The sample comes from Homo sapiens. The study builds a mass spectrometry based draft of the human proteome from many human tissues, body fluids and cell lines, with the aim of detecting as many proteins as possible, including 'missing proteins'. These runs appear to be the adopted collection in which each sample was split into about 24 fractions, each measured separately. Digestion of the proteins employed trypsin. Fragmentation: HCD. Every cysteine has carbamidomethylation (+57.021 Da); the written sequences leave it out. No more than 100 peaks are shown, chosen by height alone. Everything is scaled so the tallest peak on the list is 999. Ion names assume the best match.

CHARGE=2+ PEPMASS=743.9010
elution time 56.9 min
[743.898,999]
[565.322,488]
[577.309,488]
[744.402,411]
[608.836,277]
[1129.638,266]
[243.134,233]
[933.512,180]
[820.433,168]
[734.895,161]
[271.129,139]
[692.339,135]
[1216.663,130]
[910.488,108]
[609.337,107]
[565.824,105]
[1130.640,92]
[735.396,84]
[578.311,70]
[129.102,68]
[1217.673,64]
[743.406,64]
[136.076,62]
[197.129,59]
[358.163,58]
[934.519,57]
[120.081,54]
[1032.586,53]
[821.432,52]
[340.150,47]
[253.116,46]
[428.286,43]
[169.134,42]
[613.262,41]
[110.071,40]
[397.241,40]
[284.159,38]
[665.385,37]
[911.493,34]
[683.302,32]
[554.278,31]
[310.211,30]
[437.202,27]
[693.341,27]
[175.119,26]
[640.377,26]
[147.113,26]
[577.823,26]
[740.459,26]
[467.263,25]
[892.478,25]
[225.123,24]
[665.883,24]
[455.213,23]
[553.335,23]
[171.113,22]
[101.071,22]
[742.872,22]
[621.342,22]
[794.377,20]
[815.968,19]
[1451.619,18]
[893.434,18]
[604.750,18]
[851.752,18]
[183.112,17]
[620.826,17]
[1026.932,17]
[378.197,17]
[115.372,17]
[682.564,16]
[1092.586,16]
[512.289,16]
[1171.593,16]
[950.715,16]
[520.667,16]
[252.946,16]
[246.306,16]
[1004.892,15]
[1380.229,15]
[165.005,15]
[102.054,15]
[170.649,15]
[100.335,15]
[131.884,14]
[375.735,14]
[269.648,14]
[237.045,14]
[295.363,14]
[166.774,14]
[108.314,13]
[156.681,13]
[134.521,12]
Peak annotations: 120.08 = imm(F); 169.13 = int PV-28; 175.12 = y1; 197.13 = int PV; 243.13 = a2; 253.12 = b2-18; 271.13 = b2; 284.16 = int SPV; 310.21 = int PVL; 340.15 = b3-18; 358.16 = b3; 437.20 = b4-18; 455.21 = b4; 467.26 = y8^2; 553.34 = int PVLKD; 554.28 = b5; 565.32 = y10^2; 565.82 = y10^2 13C; 577.31 = y5; 578.31 = y5 13C; 608.84 = y11^2; 609.34 = y11^2 13C; 665.39 = y12^2; 665.88 = y12^2 13C; 692.34 = y6; 693.34 = y6 13C; 734.90 = precursor-18^2; 735.40 = precursor-18^2 13C; 743.90 = precursor^2; 744.40 = precursor^2 13C; 820.43 = y7; 821.43 = y7 13C; 892.48 = b8-18; 910.49 = b8; 911.49 = b8 13C; 933.51 = y8; 934.52 = y8 13C; 1032.59 = y9; 1129.64 = y10; 1130.64 = y10 13C; 1216.66 = y11; 1217.67 = y11 13C
Candidate: (ac)-DISPVLKDPASFR
Conf.: very high
PTMs: acetylation on the N-terminus
Precursor mass error: +3.2 ppm
Matched intensity: 83%
Protein: Adenine phosphoribosyltransferase (APRT, P07741)
Location: 28-40
Protein's organism: Homo sapiens
Residues whose order the peaks leave open: P9-F12